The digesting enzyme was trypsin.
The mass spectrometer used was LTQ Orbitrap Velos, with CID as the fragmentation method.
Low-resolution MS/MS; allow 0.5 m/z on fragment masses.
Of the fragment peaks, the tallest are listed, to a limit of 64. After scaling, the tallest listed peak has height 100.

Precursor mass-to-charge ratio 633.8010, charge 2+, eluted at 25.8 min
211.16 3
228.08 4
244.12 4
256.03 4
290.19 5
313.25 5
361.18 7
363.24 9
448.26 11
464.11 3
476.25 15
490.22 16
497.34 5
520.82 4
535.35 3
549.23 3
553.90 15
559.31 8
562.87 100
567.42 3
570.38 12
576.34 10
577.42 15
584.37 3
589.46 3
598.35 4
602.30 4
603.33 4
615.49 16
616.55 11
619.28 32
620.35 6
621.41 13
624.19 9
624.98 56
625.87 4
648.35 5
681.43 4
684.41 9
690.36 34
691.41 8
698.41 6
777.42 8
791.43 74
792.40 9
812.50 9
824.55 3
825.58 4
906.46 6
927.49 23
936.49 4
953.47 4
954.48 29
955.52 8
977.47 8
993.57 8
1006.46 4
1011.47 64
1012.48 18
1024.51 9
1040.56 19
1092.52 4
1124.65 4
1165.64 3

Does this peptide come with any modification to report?
No, none to report.

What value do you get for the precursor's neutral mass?
The value is 1265.587 Da, the product of (m/z − 1.00728) and 2.

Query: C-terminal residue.
Arginine (R)

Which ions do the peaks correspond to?
562.87 y10(2+) | 791.43 y7 | 1011.47 y9 | 624.98 p-H2O(2+) | 690.36 y6 | 619.28 y5 | 954.48 y8 | 1012.48 y9 isotope | 490.22 y4 | 577.42 b6 | 476.25 b5 | 553.90 y10-H2O(2+) | 448.26 a5 | 792.40 y7 isotope | 559.31 b6-H2O | 691.41 y6 isotope | 955.52 y8 isotope | 977.47 b10 | 777.42 b8 | 361.18 y3 | 906.46 b9 | 313.25 b4 | 290.19 y2 | 648.35 b7 | 936.49 y8-H2O | 598.35 y11(2+) | 1124.65 y10 | 1092.52 b11 | 602.30 y5-NH3

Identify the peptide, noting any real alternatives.
AAIGYTAEEADR
Estimated confidence: 0.99